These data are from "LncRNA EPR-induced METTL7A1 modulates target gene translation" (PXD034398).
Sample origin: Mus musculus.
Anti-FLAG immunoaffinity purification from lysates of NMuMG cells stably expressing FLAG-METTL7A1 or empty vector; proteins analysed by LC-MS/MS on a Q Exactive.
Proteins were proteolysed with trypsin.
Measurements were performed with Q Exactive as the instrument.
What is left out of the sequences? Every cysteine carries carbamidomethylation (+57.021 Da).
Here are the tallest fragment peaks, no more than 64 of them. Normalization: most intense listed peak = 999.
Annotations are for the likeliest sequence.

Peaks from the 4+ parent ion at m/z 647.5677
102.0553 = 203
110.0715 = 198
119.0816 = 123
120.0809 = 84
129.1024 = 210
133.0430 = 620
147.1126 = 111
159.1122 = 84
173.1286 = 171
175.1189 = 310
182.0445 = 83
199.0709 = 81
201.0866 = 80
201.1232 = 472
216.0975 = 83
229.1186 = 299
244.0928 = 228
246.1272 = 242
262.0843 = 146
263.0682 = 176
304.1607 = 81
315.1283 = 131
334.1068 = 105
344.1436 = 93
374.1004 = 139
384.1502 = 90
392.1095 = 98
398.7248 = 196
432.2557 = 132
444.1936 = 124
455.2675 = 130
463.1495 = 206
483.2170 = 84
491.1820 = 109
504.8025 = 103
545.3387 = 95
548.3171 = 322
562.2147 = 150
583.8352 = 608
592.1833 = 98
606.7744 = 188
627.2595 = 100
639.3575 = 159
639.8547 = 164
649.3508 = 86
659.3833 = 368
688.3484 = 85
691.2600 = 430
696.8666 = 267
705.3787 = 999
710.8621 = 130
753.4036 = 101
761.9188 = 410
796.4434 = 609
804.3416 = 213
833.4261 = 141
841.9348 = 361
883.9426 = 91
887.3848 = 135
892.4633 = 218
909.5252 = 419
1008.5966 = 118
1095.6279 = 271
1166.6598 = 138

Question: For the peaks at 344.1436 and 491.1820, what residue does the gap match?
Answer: The spacing comes out at 147.0384. That corresponds to methionine (M) with oxidation, residue mass 147.0354.

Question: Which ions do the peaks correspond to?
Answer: E immonium at 102.0553, H immonium at 110.0715, C(cam) immonium at 133.0430, y1 at 175.1189, int AE at 201.0866, a2 at 201.1232, int NE-CO at 216.0975, b2 at 229.1186, int NE at 244.0928, int TC at 262.0843, int DM[Oxidation] at 263.0682, y2 at 304.1607, int NEA at 315.1283, int DM[Oxidation]A at 334.1068, b3 at 344.1436, int EDM[Oxidation]-H2O at 374.1004, int EDM[Oxidation] at 392.1095, y6²⁺ at 398.7248, y3 at 432.2557, y7²⁺ at 455.2675, int EDM[Oxidation]A at 463.1495, b4 at 491.1820, y8²⁺ at 504.8025, y4 at 545.3387, y9²⁺ at 548.3171, b5 at 562.2147, y10²⁺ at 583.8352, b6-CH4SO at 627.2595, y11-H2O²⁺ at 639.3575, y11-H2O²⁺ 13C at 639.8547, y5 at 659.3833, b6 at 691.2600, y12-NH3²⁺ at 696.8666, y12²⁺ at 705.3787, y13-NH3²⁺ at 753.4036, y13²⁺ at 761.9188, y6 at 796.4434, b7 at 804.3416, y14-NH3²⁺ at 833.4261, y14²⁺ at 841.9348, y15-NH3²⁺ at 883.9426, b8-H2O at 887.3848, y15²⁺ at 892.4633, y7 at 909.5252, y8 at 1008.5966, y9 at 1095.6279, y10 at 1166.6598

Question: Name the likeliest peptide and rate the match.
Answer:
- VEDM[Oxidation]AELTCLNEASVLHNLKER (99%)